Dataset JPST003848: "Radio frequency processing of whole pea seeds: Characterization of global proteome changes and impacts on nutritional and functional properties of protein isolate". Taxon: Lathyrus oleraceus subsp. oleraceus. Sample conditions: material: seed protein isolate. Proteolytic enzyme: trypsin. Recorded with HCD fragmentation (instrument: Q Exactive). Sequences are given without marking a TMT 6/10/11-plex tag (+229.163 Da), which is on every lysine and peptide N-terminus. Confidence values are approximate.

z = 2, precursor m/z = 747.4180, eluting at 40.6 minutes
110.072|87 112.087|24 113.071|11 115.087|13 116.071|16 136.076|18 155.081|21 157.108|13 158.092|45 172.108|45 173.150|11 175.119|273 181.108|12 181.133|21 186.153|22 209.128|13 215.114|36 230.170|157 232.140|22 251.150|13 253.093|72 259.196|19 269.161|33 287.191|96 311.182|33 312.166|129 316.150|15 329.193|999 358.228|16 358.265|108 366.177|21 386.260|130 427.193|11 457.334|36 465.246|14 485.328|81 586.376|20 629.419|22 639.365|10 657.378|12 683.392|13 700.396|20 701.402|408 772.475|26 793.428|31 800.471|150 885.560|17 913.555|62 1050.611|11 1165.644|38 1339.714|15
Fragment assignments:
175.12  y1
232.14  y2
329.19  y3
793.43  y7
287.19  b1
386.26  b2
485.33  b3
586.38  b4
701.40  b5
800.47  b6
913.56  b7
1050.61  b8
1165.64  b9
157.11  y1-18
158.09  y1-17
215.11  y2-17
311.18  y3-18
312.17  y3-17
427.19  y4-17
683.39  b5-18
259.20  a1
358.27  a2
457.33  a3
772.48  a6
885.56  a7
155.08  int(PG)
251.15  int(IH)
253.09  int(HD)
316.15  int(VTD)
366.18  int(IHD)
465.25  int(DVIH)
110.07  imm. H
112.09  imm. R-17
230.17  whole tag
Peptide matches:
1. GVVTDVIHDPGR: 99%
Elemental formula: C62[13C]4H109N18[15N]O20 | Share of listed intensity explained: 91% | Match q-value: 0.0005 | Protein: 60S ribosomal protein L8-3 (KIW84_033644, A0A9D4XWB9) | Taxon: Pisum sativum